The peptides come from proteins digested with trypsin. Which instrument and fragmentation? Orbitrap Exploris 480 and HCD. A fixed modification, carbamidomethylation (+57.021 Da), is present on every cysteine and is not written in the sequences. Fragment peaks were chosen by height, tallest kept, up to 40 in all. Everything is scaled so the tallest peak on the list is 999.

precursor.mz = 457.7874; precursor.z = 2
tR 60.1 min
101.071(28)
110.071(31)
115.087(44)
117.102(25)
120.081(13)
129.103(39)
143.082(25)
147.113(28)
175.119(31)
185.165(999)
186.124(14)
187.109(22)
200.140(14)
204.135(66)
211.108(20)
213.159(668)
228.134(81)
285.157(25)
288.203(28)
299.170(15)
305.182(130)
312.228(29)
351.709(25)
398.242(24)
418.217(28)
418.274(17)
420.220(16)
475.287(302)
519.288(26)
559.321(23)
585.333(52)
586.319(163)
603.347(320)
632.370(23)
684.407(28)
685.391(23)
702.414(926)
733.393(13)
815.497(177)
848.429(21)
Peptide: VLVQGLTGK
How sure: secure
PTMs: none
Molecular formula: C41H75N11O12
Error: +0.6 ppm
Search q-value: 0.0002
Fragment matches:
imm(Q): 101.071
y1-H2O: 129.103
y1: 147.113
a2: 185.165
y2-H2O: 186.124
y2-NH3: 187.109
internal-VQ-CO: 200.140
y2: 204.135
b2: 213.159
internal-VQ: 228.134
internal-VQG: 285.157
internal-QGL: 299.170
y3: 305.182
b3: 312.228
y7++: 351.709
internal-LVQG: 398.242
y5: 475.287
y6-H2O: 585.333
y6-NH3: 586.319
y6: 603.347
y7-H2O: 684.407
y7-NH3: 685.391
y7: 702.414
y8: 815.497